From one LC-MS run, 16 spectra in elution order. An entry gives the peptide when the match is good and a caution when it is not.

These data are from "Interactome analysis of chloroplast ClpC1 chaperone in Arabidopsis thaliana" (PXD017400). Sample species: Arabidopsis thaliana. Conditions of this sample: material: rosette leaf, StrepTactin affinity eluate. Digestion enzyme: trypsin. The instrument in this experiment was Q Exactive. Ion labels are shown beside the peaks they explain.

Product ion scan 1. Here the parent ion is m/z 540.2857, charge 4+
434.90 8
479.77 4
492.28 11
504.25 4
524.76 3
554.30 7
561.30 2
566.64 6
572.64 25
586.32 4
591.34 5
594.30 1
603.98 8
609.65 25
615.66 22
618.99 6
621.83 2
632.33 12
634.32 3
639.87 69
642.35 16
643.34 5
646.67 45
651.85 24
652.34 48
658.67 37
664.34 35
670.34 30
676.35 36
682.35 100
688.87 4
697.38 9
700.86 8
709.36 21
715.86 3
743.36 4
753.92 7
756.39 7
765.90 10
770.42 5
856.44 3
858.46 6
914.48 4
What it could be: no reliable match

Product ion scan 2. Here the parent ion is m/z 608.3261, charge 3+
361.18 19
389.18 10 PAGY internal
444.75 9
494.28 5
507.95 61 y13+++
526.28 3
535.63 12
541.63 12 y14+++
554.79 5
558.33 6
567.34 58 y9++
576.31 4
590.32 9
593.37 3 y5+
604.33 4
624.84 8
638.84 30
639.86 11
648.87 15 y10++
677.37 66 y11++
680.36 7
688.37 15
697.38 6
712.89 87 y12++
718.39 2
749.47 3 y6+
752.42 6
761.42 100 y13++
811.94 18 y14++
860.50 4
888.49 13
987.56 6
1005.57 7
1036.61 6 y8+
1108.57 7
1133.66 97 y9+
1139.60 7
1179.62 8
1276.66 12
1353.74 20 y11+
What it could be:
* AETPAGYPC(pam)IRPIHVK: fair

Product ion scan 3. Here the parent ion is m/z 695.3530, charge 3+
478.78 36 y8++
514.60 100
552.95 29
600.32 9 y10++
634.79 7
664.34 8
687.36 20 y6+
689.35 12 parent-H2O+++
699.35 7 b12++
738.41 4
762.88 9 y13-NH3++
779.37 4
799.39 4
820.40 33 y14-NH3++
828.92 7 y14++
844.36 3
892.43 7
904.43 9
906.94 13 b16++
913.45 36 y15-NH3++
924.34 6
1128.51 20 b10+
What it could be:
* AAVWN(deam)GRENEIRPFGNPR: fair

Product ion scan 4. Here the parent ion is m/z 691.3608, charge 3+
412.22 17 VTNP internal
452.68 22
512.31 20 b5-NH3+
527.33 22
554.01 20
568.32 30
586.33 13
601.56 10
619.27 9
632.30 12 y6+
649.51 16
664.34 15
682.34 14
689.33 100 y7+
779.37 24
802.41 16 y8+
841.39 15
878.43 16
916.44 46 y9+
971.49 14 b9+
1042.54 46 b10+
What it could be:
* KSIVTNPC(cam)AALNIGSADSPR isolated at M+1: good
Formula: C86H147N27O30S
Backbone bonds with an ion: 6 of 19
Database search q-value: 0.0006

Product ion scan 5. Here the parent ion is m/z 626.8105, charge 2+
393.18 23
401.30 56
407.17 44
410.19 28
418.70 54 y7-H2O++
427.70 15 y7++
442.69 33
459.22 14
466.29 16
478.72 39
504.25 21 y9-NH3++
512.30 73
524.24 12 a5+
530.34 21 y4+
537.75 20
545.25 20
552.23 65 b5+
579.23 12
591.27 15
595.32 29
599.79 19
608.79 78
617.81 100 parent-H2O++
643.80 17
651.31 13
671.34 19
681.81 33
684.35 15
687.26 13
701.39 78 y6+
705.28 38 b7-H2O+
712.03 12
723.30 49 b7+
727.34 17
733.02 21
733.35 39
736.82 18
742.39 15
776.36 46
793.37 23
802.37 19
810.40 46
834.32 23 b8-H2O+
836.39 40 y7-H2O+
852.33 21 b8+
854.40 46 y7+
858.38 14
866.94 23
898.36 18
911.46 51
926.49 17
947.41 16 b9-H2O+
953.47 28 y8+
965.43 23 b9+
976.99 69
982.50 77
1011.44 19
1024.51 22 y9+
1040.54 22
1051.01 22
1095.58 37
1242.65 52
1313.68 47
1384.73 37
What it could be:
* DLAVEGNEIIR and an aluminium ion in place of three protons (+23.958 Da), position not fixed by the fragments: good
Taxon: Arabidopsis thaliana

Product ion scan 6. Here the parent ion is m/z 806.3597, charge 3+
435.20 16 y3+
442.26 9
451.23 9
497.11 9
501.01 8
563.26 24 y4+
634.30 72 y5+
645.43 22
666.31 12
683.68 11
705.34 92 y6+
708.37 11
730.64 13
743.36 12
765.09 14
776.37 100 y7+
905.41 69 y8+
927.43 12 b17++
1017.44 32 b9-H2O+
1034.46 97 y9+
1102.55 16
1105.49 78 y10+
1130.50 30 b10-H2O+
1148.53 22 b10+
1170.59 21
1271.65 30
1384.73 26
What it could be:
* EFSAQDNKDLYAEEAAAQMER isolated at M+1: good
Formula: C101H154N28O39S
Backbone bonds with an ion: 9 of 20
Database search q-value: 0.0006

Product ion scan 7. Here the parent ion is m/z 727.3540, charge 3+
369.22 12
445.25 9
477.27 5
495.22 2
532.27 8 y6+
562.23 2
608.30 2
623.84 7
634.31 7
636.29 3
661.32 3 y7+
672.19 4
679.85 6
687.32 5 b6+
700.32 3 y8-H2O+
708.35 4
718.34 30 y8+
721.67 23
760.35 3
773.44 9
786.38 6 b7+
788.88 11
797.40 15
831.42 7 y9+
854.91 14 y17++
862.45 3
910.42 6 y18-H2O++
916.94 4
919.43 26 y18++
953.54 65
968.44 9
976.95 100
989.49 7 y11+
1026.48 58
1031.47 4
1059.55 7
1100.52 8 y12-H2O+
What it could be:
* LVEESEVFQEGTIGESPSGGK isolated at M+1: good
Formula: C93H147N23O37
Backbone bonds with an ion: 9 of 20
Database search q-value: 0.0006

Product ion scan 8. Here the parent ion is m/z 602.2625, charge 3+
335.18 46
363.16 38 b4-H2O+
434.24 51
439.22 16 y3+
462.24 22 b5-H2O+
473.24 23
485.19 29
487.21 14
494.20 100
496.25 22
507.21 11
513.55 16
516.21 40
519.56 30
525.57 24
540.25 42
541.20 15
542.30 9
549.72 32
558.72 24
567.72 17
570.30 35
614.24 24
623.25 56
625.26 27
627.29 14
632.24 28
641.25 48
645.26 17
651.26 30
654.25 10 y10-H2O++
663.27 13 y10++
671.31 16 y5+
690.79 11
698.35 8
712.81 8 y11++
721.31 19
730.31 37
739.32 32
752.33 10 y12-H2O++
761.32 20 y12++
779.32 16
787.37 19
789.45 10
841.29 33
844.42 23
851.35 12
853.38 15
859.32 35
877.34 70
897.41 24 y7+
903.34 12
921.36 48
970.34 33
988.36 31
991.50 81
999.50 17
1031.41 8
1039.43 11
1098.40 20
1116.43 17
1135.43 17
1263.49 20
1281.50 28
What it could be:
* EGPPVFEQPEMTYEK, carrying an aluminium ion in place of three protons (+23.958 Da) at an undetermined site: tentative

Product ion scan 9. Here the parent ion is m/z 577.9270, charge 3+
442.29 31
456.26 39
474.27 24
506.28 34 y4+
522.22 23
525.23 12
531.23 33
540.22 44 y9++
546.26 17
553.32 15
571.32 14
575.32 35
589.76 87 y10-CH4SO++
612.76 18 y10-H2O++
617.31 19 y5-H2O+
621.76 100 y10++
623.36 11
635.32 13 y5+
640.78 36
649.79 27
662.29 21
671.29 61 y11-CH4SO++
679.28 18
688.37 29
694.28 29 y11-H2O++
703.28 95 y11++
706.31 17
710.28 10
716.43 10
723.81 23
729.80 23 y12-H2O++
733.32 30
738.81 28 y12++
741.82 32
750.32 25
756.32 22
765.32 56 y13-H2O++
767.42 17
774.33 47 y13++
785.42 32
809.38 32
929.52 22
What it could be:
* ALAAYYFGSEEAM(ox)IR with an aluminium ion in place of three protons (+23.958 Da) (unlocalised): good

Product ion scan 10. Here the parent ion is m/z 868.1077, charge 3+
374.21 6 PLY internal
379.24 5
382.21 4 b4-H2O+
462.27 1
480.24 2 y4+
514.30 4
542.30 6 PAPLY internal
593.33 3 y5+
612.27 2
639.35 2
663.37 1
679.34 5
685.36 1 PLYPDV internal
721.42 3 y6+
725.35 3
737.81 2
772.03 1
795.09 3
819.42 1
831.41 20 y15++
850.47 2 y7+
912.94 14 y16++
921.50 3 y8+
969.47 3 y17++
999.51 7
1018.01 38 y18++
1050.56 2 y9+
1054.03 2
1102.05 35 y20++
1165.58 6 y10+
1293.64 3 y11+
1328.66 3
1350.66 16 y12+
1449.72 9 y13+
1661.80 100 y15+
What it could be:
* VATQPAPLYPDVGQDEAEKLGFEK: firm
Formula: C117H180N28O39
Backbone bonds with an ion: 15 of 23
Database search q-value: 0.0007
Specificity: one end was not made by the enzyme

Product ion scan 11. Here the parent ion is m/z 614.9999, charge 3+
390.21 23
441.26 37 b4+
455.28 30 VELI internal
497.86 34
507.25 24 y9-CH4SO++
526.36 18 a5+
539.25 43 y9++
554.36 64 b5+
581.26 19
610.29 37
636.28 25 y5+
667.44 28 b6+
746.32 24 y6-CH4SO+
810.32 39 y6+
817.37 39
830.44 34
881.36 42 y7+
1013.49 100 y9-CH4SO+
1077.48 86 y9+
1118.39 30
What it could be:
* IVVELIVPVAC(pam)EQGM(ox)R: tentative

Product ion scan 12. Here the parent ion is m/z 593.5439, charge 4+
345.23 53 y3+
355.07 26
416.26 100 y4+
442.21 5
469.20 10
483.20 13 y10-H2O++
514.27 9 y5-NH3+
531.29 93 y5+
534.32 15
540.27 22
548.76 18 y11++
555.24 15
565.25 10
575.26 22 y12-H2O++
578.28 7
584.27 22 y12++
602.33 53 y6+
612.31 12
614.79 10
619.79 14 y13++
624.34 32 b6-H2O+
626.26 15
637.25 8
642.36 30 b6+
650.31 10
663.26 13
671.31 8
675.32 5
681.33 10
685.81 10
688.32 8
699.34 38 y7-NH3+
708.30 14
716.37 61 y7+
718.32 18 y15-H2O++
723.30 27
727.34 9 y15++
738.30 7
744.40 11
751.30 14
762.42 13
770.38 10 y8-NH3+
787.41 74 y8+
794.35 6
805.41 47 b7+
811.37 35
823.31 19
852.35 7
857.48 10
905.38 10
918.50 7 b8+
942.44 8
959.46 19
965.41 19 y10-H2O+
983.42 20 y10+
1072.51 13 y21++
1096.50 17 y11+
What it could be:
* VQLAETYLSQAALGDANADAIGR plus an aluminium ion in place of three protons (+23.958 Da), site not determined: good

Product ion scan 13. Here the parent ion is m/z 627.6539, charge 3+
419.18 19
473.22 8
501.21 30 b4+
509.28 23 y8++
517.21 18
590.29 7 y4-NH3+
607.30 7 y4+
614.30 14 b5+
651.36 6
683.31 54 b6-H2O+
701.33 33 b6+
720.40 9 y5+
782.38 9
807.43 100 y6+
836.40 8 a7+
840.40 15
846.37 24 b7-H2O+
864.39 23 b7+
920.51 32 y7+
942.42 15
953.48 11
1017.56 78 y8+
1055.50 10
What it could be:
* HSEFISYPISLW(diox)IEK: good
Formula: C89H129N19O26
Backbone bonds with an ion: 8 of 14
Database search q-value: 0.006

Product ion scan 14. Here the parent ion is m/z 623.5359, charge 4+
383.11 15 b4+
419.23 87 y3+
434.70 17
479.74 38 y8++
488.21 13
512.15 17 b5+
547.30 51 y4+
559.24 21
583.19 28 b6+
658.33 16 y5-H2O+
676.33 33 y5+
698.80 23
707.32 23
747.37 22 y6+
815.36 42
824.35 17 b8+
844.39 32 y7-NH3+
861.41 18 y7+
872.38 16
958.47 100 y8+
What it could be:
* SAAEEALQSFSGVTMPNAEQPFR and an aluminium ion in place of three protons (+23.958 Da), position not fixed by the fragments: tentative

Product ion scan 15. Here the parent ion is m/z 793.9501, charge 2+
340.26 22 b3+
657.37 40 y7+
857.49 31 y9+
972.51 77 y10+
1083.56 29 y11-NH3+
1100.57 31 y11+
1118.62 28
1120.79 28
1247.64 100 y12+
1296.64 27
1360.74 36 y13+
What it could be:
* LLIFQN(deam)SLPSLGAGR: good
Formula: C72H119N19O21
Backbone bonds with an ion: 6 of 14
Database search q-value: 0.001

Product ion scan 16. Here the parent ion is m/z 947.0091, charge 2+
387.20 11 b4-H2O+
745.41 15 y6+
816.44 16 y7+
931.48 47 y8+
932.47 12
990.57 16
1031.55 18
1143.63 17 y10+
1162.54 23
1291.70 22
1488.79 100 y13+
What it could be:
* FGVTPTFLVN(deam)ADQLEIK: good
Formula: C88H137N19O27
Backbone bonds with an ion: 5 of 16
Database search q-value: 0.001